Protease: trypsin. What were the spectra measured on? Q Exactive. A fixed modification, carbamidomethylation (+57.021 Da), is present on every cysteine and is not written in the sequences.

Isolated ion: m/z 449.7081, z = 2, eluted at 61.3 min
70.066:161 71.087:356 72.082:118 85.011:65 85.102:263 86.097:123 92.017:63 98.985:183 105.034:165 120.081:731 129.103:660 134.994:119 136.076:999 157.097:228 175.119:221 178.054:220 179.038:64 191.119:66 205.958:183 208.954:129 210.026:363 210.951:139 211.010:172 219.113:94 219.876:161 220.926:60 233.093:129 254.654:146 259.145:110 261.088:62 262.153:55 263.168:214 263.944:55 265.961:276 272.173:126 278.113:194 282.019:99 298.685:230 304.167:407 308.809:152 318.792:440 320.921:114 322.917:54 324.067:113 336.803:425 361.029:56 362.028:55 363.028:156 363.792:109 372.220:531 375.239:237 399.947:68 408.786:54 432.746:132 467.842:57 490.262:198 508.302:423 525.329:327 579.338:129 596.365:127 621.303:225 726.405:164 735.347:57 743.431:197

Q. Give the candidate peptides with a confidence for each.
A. YNMDLSR - 99%

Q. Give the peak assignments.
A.
175.119 → y_1
262.153 → y_2
375.239 → y_3
490.262 → y_4
621.303 → y_5
735.347 → y_6
278.113 → b_2
261.088 → b_2-17
86.097 → immonium L/I
136.076 → immonium Y